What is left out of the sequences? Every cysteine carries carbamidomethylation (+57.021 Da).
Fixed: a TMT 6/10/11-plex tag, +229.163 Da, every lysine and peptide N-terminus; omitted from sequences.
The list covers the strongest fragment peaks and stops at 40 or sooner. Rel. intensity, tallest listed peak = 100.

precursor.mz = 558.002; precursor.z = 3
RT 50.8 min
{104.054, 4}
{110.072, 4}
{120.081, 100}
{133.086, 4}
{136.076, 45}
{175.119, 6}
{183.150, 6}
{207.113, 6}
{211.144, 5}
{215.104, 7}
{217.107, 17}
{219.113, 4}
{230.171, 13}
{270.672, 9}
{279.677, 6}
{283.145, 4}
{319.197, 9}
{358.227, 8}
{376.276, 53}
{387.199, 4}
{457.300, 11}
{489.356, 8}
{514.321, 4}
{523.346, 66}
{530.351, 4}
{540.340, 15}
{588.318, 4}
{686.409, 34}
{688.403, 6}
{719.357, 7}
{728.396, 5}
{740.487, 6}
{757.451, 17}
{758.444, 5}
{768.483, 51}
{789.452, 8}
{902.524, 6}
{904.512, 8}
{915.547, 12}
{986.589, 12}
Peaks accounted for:
y1+	376.276
y2+	523.346
y3+	686.409
y4+	757.451
y5+	904.512
b1+	358.227
b2+	457.300
b5+	768.483
b6+	915.547
b7+	986.589
b3-H2O+	540.340
a3+	530.351
a5+	740.487
internal PL-CO	183.150
internal PL	211.144
internal FA	219.113
imm F	120.081
imm Y	136.076
whole tag	230.171
Peptide: QVTPLFAYFK (confidence 99%)
Mods: only the fixed ones | Chemical formula: C77[13C]8H128N14[15N]2O18 | Monoisotopic mass: 1670.9802 Da | Share of listed intensity explained: 78% | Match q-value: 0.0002 | From protein: Aminopeptidase N (Anpep, P15684) | Protein positions: 724-733 | Organism: Rattus norvegicus

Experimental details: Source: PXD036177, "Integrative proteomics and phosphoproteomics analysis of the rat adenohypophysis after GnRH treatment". Species: Rattus norvegicus. Sample details: material: adenohypophysis; multiplexed conditions: negative control and GnRH (gonadorelin) treated. Enzymatic digestion was performed using trypsin. Instrument = Q Exactive HF; fragmentation = HCD.